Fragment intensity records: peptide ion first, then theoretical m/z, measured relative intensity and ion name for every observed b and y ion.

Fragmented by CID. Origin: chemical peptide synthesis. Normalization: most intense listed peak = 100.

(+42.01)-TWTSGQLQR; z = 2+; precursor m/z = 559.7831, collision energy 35
1. ion 488.25: 100 (y8++)
2. ion 601.34: 87 (y5)
3. ion 688.37: 77 (y6)
4. ion 431.19: 53 (b3)
5. ion 816.39: 49 (b7)
6. ion 544.32: 43 (y4)
7. ion 303.18: 37 (y2)
8. ion 789.42: 36 (y7)
9. ion 518.22: 29 (b4)
10. ion 416.26: 28 (y3)
11. ion 703.30: 19 (b6)
12. ion 944.45: 18 (b8)
13. ion 175.12: 16 (y1)
14. ion 301.17: 9 (y5++)
15. ion 330.14: 8 (b2)
16. ion 395.21: 7 (y7++)
17. ion 272.66: 6 (y4++)
18. ion 575.25: 5 (b5)
19. ion 975.50: 1 (y8)

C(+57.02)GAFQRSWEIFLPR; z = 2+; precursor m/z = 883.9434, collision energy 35
1. ion 645.41: 100 (y5)
2. ion 1122.48: 100 (b9)
3. ion 1047.56: 54 (y8)
4. ion 1495.72: 54 (b12)
5. ion 748.36: 30 (b12++)
6. ion 561.74: 27 (b9++)
7. ion 960.53: 27 (y7)
8. ion 1382.63: 24 (b11)
9. ion 532.32: 21 (y4)
10. ion 774.45: 20 (y6)
11. ion 720.32: 18 (b6)
12. ion 1235.56: 18 (b10)
13. ion 618.28: 15 (b10++)
14. ion 739.90: 13 (y11++)
15. ion 289.10: 12 (b3)
16. ion 272.17: 11 (y2)
17. ion 775.42: 11 (y12++)
18. ion 385.26: 10 (y3)
19. ion 807.36: 10 (b7)
20. ion 1592.77: 10 (b13)
21. ion 666.36: 9 (y10++)
22. ion 993.44: 9 (b8)
23. ion 803.93: 7 (y13++)
24. ion 691.82: 6 (b11++)
25. ion 1478.79: 6 (y11)
26. ion 602.34: 5 (y9++)
27. ion 796.89: 5 (b13++)
28. ion 1331.72: 5 (y10)
29. ion 436.16: 4 (b4)
30. ion 564.22: 4 (b5)
31. ion 1203.66: 4 (y9)
32. ion 524.28: 2 (y8++)
33. ion 497.22: 1 (b8++)

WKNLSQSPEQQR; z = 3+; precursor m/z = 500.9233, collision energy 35
1. ion 329.17: 100 (y5++)
2. ion 657.33: 90 (y5)
3. ion 422.72: 37 (b7++)
4. ion 744.36: 32 (y6)
5. ion 372.69: 31 (y6++)
6. ion 844.43: 25 (b7)
7. ion 379.20: 21 (b6++)
8. ion 480.23: 12 (y8++)
9. ion 757.40: 12 (b6)
10. ion 431.24: 9 (y3)
11. ion 560.28: 9 (y4)
12. ion 593.79: 9 (y10++)
13. ion 315.18: 8 (b2)
14. ion 436.71: 8 (y7++)
15. ion 542.31: 8 (b4)
16. ion 629.34: 8 (b5)
17. ion 471.25: 7 (b8++)
18. ion 535.77: 6 (b9++)
19. ion 303.18: 4 (y2)
20. ion 663.83: 4 (b11++)
21. ion 872.42: 3 (y7)
22. ion 175.12: 2 (y1)
23. ion 216.12: 2 (y3++)
24. ion 599.80: 2 (b10++)
25. ion 536.77: 1 (y9++)

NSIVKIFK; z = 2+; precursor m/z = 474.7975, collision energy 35
1. ion 634.43: 100 (y5)
2. ion 417.78: 63 (y7++)
3. ion 747.51: 58 (y6)
4. ion 315.17: 40 (b3)
5. ion 535.36: 26 (y4)
6. ion 202.08: 21 (b2)
7. ion 374.26: 21 (y6++)
8. ion 294.18: 16 (y2)
9. ion 407.27: 16 (y3)
10. ion 802.48: 16 (b7)
11. ion 414.23: 12 (b4)
12. ion 655.41: 12 (b6)
13. ion 147.11: 9 (y1)
14. ion 834.54: 7 (y7)
15. ion 542.33: 5 (b5)

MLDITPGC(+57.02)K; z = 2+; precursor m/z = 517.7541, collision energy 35
1. ion 790.38: 100 (y7)
2. ion 562.27: 40 (y5)
3. ion 461.22: 34 (y4)
4. ion 245.13: 23 (b2)
5. ion 360.16: 21 (b3)
6. ion 675.35: 20 (y6)
7. ion 473.24: 16 (b4)
8. ion 574.29: 16 (b5)
9. ion 903.46: 11 (y8)
10. ion 452.23: 3 (y8++)
11. ion 888.40: 2 (b8)

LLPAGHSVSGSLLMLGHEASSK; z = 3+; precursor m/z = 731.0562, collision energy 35
1. ion 983.00: 100 (y20++)
2. ion 898.95: 13 (y18++)
3. ion 715.34: 9 (y7)
4. ion 801.91: 9 (y16++)
5. ion 870.44: 9 (y17++)
6. ion 934.47: 9 (y19++)
7. ion 658.32: 4 (y6)
8. ion 828.42: 4 (y8)

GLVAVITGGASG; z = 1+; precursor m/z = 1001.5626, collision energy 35
1. ion 839.50: 100 (b10)
2. ion 926.53: 91 (b11)
3. ion 768.46: 22 (b9)
4. ion 654.42: 12 (b7)
5. ion 553.37: 10 (b6)
6. ion 711.44: 9 (b8)
7. ion 440.29: 5 (b5)
8. ion 562.28: 5 (y7)
9. ion 661.35: 3 (y8)
10. ion 341.22: 2 (b4)
11. ion 449.20: 2 (y6)
12. ion 732.39: 2 (y9)
13. ion 831.46: 1 (y10)
14. ion 944.54: 1 (y11)

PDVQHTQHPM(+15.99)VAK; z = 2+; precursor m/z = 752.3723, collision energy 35
1. ion 646.33: 100 (y11++)
2. ion 679.32: 70 (b12++)
3. ion 943.44: 59 (b8)
4. ion 561.31: 56 (y5)
5. ion 643.80: 37 (b11++)
6. ion 927.47: 33 (y8)
7. ion 698.37: 26 (y6)
8. ion 1064.53: 22 (y9)
9. ion 577.27: 19 (b5)
10. ion 806.38: 19 (b7)
11. ion 440.21: 11 (b4)
12. ion 594.27: 11 (b10++)
13. ion 826.42: 11 (y7)
14. ion 532.77: 7 (y9++)
15. ion 678.32: 7 (b6)
16. ion 703.85: 7 (y12++)
17. ion 1286.59: 7 (b11)
18. ion 1187.53: 4 (b10)

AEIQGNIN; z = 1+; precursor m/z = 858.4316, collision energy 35
1. ion 726.38: 100 (b7)
2. ion 545.27: 18 (y5)
3. ion 658.35: 18 (y6)
4. ion 613.29: 14 (b6)
5. ion 417.21: 4 (y4)
6. ion 442.23: 3 (b4)
7. ion 499.25: 3 (b5)
8. ion 314.17: 2 (b3)